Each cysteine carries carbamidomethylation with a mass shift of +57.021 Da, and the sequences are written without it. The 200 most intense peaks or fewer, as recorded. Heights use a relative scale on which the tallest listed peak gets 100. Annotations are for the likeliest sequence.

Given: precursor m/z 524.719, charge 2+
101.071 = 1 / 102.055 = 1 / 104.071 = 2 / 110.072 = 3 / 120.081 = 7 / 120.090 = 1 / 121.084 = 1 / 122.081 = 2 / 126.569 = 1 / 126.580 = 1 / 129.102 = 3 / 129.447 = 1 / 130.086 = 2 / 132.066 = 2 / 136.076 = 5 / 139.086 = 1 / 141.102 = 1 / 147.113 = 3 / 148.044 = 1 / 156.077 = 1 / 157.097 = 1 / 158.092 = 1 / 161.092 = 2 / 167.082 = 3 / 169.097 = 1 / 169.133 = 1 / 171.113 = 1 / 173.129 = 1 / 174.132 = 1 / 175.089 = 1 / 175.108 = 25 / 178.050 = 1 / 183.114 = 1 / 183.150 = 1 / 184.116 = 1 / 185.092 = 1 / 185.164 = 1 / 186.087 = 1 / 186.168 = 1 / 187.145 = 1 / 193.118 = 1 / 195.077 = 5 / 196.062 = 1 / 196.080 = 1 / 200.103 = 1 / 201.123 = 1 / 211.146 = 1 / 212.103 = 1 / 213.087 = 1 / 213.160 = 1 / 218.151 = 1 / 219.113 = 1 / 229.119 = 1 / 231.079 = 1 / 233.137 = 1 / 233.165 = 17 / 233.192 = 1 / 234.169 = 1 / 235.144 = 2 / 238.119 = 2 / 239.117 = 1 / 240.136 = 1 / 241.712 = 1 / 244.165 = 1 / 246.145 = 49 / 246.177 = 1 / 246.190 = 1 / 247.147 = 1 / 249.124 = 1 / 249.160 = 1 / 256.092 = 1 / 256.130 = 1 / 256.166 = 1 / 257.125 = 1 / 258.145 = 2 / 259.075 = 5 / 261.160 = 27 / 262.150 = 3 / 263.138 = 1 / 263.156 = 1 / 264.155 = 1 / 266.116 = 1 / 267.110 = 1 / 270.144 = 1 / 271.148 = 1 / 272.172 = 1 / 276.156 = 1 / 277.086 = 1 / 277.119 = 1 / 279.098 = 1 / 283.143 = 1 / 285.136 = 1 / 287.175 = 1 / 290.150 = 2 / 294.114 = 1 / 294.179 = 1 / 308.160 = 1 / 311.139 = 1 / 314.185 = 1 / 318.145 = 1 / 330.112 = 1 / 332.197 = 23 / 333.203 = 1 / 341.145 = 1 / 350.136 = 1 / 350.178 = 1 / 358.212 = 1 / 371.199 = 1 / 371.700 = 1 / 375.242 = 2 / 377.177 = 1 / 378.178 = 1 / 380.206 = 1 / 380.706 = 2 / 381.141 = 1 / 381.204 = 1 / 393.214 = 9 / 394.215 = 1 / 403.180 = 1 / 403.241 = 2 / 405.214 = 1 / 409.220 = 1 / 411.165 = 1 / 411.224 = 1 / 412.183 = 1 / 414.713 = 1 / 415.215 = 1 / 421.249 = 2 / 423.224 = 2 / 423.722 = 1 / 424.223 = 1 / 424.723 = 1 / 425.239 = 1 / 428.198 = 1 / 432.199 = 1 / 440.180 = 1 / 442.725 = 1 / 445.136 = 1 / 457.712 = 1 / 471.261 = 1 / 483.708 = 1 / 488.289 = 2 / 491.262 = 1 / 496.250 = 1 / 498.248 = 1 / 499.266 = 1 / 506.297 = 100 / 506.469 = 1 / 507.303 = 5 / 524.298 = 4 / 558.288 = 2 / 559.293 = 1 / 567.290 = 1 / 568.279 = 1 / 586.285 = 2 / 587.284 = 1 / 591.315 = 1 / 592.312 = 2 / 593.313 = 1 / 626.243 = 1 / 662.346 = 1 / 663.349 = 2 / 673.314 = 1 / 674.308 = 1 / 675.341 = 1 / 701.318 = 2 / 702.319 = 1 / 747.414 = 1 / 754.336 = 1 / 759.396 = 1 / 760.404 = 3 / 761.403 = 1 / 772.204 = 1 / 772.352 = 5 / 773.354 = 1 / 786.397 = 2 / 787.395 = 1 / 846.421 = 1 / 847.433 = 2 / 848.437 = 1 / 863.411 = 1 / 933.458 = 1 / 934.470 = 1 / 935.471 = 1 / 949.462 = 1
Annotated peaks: 147.113 y_1 +K, 276.156 y_2 +E, 423.224 y_3 +F, 586.285 y_4 +Y, 701.318 y_5 +D, 772.352 y_6 +A, 277.086 b_2 +EM[Oxidation], 129.102 y_1-H2O, 130.086 y_1-NH3, 258.145 y_2-H2O, 405.214 y_3-H2O, 568.279 y_4-H2O, 285.136 y_4-NH3 2+, 754.336 y_6-H2O, 213.087 b_2-CH4SO, 259.075 b_2-H2O, 330.112 b_3-H2O, 445.136 b_4-H2O, 102.055 a_1, 120.081 imm. F, 136.076 imm. Y, 121.084 imm. F isotope, 424.223 y_3 isotope, 587.284 y_4 isotope, 702.319 y_5 isotope, 773.354 y_6 isotope
Sequence: EM[Oxidation]ADYFEK (confidence 0.90)
Modified residues: oxidation on M2 | Calculated monoisotopic mass: 1047.4219 Da | Matched intensity: 11% | Backbone bonds with an ion: 6 of 7 | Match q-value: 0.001 | Precursor neutral mass: 1047.423 Da

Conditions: The protease used was trypsin. These are HCD spectra.